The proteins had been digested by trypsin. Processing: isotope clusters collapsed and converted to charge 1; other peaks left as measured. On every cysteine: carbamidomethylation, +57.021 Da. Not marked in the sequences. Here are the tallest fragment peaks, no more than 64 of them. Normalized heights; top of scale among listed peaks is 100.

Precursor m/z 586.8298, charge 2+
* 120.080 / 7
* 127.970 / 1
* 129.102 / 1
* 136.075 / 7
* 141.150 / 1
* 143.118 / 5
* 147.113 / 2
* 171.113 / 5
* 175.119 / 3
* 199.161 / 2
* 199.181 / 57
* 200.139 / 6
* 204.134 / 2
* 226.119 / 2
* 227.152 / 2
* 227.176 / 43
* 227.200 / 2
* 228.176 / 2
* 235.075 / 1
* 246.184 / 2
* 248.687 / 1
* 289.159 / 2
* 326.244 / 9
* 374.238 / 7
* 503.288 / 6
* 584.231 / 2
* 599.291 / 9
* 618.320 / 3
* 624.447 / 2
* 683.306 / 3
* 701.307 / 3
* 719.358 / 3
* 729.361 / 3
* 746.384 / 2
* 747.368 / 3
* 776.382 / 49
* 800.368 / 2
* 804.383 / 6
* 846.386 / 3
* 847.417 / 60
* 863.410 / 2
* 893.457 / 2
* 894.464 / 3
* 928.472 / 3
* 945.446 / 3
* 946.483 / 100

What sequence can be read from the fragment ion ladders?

The neutral mass calculated from the precursor m/z 586.8298 and charge 2+ is 1171.645 Da.

The y series goes from the C-terminus, and its starting value is water plus a proton (19.018):
y1 147.113: +128.095 = K
y2 246.184: +99.071 = V
y? 374.238: +128.054 = tentatively Q, or A + G, order unknown
y? 503.288: +129.050 = E
y? 719.358: +216.070 = tentatively D + T, or E + S, order unknown
y? 776.382: +57.024 = G
y? 847.417: +71.035 = A
y? 946.483: +99.066 = V
Beyond the last y ion, up to the whole peptide (MH+): 226.17 = possibly L/I + L/I

b series, read from the N-terminus, beginning at a proton (1.007):
b2 227.176: +226.169 = possibly L/I + L/I
b3 326.244: +99.068 = V

Putting the steps together: <226.169>VAG<216.070>E<128.054>VK. This is not a full sequence.

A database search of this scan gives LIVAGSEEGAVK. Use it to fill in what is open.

226.169 Da is LI, whose residues add up to 226.168.
216.070 Da is SE, whose residues add up to 216.075.
128.054 Da is GA, whose residues add up to 128.059.
Peptide mass: 1171.645 Da (calculated).

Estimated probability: 99%
Fragment assignments: 946.483 = y10; 847.417 = y9; 199.181 = a2; 776.382 = y8; 227.176 = b2; 326.244 = b3; 374.238 = y4; 503.288 = y5; 143.118 = internal VA-28; 171.113 = internal VA; 928.472 = y10-18; 719.358 = y7; 147.113 = y1; 246.184 = y2; 228.176 = b2+i; 129.102 = y1-18